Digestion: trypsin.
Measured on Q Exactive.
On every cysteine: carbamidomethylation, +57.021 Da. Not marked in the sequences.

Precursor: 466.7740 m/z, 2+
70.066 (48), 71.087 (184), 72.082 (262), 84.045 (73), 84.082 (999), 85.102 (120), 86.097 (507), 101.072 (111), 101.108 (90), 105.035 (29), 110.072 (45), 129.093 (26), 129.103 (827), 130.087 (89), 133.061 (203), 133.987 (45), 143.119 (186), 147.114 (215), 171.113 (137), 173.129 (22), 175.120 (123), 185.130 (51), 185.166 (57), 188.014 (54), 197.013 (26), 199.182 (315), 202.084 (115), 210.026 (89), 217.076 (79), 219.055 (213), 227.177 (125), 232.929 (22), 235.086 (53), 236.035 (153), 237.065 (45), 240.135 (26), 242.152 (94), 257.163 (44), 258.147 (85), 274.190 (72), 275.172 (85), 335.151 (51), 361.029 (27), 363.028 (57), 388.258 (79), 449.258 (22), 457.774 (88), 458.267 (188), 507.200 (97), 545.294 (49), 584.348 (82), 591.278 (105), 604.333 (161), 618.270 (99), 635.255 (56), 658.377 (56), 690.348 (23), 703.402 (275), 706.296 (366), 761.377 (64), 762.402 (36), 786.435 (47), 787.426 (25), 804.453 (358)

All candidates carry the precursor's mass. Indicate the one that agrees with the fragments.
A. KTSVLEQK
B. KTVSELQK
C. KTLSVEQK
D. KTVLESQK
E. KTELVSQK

Answer: B
Matching the b and y ions to the spectrum gives 6 for A, 9 for B, 6 for C, 7 for D and 6 for E.

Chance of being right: 0.99
Assignments:
m/z 147.114: y1
m/z 275.172: y2
m/z 388.258: y3
m/z 604.333: y5
m/z 703.402: y6
m/z 804.453: y7
m/z 545.294: b5
m/z 658.377: b6
m/z 786.435: b7
m/z 129.103: y1-H2O
m/z 130.087: y1-NH3
m/z 257.163: y2-H2O
m/z 258.147: y2-NH3
m/z 787.426: y7-NH3
m/z 101.108: a1
m/z 457.774: p-H2O^2
m/z 458.267: p-NH3^2
m/z 72.082: imm V
m/z 84.045: imm E-H2O
m/z 84.082: imm K-NH3
m/z 86.097: imm L/I
m/z 101.072: imm Q